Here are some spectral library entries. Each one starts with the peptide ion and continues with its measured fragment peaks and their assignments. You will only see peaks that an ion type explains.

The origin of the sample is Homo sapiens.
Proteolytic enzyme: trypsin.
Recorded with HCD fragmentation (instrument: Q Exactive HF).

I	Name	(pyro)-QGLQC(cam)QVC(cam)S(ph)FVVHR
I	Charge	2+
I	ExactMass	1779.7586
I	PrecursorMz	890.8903
Ion m/z & rel. int. % & assignment \\
175.12 & 70 & y1 \\
254.15 & 11 & a3 \\
282.15 & 19 & b3 \\
299.17 & 24 & internal-GLQ \\
312.18 & 100 & y2 \\
388.17 & 17 & internal-C(cam)QV \\
410.20 & 63 & b4 \\
411.25 & 68 & y3 \\
510.32 & 13 & y4 \\
570.24 & 42 & b5 \\
657.38 & 13 & y5 \\
698.30 & 23 & b6 \\
726.41 & 11 & y6-H3PO4 \\
797.36 & 45 & b7 \\
824.38 & 12 & y6 \\
886.44 & 44 & y7-H3PO4 \\
984.41 & 16 & y7 \\
985.51 & 16 & y8-H3PO4 \\
1083.48 & 11 & y8 \\
Chance of being right: 0.99